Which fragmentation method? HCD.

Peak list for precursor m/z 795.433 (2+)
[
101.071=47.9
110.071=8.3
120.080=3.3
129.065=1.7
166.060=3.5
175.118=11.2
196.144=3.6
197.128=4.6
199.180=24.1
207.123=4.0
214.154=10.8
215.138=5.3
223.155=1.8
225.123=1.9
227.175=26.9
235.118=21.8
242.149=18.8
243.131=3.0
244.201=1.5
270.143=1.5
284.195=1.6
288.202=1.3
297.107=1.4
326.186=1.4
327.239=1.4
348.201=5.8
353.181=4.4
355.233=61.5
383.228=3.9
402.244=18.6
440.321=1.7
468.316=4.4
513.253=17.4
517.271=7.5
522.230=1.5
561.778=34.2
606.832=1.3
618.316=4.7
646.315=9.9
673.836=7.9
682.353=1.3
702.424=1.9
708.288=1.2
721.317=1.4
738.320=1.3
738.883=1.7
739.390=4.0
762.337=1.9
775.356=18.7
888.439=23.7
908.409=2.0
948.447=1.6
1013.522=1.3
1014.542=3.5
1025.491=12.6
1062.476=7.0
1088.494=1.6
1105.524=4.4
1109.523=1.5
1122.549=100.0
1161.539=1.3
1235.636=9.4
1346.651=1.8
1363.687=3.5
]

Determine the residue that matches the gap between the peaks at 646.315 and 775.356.
Observed difference: 129.041. Matching residue: glutamate (E). Residue mass: 129.043.

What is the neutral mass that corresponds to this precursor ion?
By the relation M = (m/z − 1.00728) × 2, M is 1588.851 Da.

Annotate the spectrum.
175.118  y1 +R
288.202  y2 +L
402.244  y3 +N
517.271  y4 +D
646.315  y5 +E
775.356  y6 +E
888.439  y7 +I
1025.491  y8 +H
513.253  y8^2
1122.549  y9 +P
561.778  y9^2
1235.636  y10 +L
618.316  y10^2
1363.687  y11 +Q
682.353  y11^2
738.883  y12^2 +L
227.175  b2 +LL
355.233  b3 +Q
468.316  b4 +L
702.424  b6 +PH
1105.524  y9-17
673.836  y11-17^2
199.180  a2
327.239  a3
440.321  a4
207.123  int PH-28
214.154  int LQ-28
215.138  int IE-28
225.123  int IE-18
235.118  int PH
242.149  int LQ
243.131  int IE
348.201  int LPH
721.317  int PHIEED
101.071  Q immonium
110.071  H immonium

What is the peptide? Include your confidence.
LLQLPHIEEDNLR (prob. 0.99)

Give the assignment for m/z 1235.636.
m/z: 1235.636 | Ion: y10 | Description: the last 10 residues (LPHIEEDNLR), charge 1+

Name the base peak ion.
m/z 1122.549 is due to y9, that is, the last 9 residues (PHIEEDNLR), charge 1+.

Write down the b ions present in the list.
b2, b3, b4 and b6.